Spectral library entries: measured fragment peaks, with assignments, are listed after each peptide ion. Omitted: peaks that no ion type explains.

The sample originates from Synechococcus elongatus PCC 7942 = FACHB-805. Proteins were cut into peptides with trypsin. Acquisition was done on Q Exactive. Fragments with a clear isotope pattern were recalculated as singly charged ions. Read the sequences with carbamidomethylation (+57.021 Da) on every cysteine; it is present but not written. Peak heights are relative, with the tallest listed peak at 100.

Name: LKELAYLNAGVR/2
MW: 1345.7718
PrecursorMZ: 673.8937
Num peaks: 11
129.065 4 internal AG
136.076 27 imm(Y)
175.118 20 y1+
242.186 52 b2+
314.172 11 internal ELA
371.229 40 b3+
629.374 19 y6+
792.440 17 y7+
863.474 65 y8+
976.567 63 y9+
1105.603 100 y10+
ID confidence: 0.99